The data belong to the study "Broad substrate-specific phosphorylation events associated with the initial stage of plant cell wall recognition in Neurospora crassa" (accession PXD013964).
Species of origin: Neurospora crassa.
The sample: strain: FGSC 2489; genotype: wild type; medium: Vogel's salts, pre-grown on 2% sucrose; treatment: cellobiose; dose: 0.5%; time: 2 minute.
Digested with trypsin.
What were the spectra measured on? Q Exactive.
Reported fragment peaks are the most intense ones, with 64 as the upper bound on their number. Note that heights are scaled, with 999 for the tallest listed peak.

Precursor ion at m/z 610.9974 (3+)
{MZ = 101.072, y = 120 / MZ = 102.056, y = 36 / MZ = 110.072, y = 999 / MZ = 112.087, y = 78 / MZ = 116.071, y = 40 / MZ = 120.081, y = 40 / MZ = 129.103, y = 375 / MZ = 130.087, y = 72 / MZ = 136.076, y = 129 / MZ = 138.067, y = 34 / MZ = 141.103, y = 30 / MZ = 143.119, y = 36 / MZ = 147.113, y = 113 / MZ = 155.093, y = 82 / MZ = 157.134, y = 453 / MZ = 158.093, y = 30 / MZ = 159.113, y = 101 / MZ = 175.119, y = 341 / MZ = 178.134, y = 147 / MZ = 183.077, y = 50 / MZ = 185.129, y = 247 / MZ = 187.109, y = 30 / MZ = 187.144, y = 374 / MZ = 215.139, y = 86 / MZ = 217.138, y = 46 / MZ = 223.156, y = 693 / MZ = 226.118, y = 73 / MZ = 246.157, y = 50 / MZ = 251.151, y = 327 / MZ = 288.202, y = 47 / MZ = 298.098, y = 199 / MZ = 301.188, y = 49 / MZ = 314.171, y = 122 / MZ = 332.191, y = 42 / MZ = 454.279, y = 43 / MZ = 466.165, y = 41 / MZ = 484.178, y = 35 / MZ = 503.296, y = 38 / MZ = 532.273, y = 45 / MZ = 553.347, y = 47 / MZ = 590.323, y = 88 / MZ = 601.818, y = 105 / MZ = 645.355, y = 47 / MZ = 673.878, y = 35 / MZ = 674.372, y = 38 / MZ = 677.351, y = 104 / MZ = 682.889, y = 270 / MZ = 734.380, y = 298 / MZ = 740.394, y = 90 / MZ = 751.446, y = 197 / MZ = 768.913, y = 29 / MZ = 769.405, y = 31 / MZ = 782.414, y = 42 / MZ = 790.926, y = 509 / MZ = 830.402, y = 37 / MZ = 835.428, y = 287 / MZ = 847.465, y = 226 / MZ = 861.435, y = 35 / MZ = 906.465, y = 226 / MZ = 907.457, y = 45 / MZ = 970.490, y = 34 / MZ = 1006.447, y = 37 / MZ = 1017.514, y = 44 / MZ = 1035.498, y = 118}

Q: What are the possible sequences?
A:
1. HITDQSLERPTPPLAR - 0.99

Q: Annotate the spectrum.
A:
m/z 175.12: y1
m/z 246.16: y2
m/z 553.35: y5
m/z 751.45: y7
m/z 454.28: y8²⁺
m/z 682.89: y12²⁺
m/z 740.39: y13²⁺
m/z 790.93: y14²⁺
m/z 847.47: y15²⁺
m/z 251.15: b2
m/z 158.09: y1-NH3
m/z 673.88: y12-H2O²⁺
m/z 674.37: y12-NH3²⁺
m/z 782.41: y14-NH3²⁺
m/z 223.16: a2
m/z 157.13: internal-LA-CO
m/z 185.13: internal-LA
m/z 187.14: internal-IT-CO
m/z 215.14: internal-IT
m/z 101.07: Q immonium
m/z 102.06: E immonium
m/z 110.07: H immonium
m/z 112.09: R-NH3 immonium

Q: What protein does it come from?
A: Small ribosomal subunit protein uS15m (mrps28, Q1K5G1), residues 210 to 225.

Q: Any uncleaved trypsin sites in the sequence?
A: None were missed.

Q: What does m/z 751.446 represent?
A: Peak m/z 751.446 -> y7: the last 7 residues (PTPPLAR), charge 1+.

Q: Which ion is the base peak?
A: m/z 110.072 = H immonium; the immonium ion of histidine.